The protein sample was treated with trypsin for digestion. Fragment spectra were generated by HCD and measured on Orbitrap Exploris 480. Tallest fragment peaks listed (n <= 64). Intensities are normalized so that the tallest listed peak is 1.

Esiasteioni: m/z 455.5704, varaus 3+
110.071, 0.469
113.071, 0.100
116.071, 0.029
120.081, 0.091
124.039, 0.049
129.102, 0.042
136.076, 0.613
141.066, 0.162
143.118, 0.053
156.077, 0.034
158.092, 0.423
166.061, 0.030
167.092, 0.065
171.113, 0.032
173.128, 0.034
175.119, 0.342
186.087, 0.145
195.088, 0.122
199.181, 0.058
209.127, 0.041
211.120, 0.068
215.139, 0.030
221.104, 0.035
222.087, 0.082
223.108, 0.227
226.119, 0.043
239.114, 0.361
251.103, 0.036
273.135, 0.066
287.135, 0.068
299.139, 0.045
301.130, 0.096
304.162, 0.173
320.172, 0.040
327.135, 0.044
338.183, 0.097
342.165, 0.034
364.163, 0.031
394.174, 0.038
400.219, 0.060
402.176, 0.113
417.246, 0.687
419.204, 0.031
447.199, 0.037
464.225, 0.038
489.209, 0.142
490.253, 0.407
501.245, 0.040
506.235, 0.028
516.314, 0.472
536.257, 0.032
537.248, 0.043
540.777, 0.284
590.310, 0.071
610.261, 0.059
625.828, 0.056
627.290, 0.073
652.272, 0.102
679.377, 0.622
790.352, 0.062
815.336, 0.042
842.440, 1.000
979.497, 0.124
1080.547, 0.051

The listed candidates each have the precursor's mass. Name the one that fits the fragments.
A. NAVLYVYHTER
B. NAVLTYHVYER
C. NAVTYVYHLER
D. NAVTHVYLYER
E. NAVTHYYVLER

E: NAVTHYYVLER. Matched b and y ion counts: 7 for A, 7 for B, 11 for C, 10 for D and 14 for E.

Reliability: 99%
Identified fragments:
175.119	y1
304.162	y2
417.246	y3
209.127	y3^2
516.314	y4
679.377	y5
842.440	y6
979.497	y7
490.253	y7^2
1080.547	y8
540.777	y8^2
590.310	y9^2
625.828	y10^2
186.087	b2
287.135	y2-NH3
400.219	y3-NH3
506.235	b5-NH3
158.092	a2
143.118	internal-AV-CO
171.113	internal-AV
211.120	internal-TH-CO
221.104	internal-TH-H2O
239.114	internal-TH
273.135	internal-HY-CO
299.139	internal-YY-CO
301.130	internal-HY
320.172	internal-VTH-H2O
327.135	internal-YY
338.183	internal-VTH
402.176	internal-THY
501.245	internal-VTHY
110.071	imm. H
136.076	imm. Y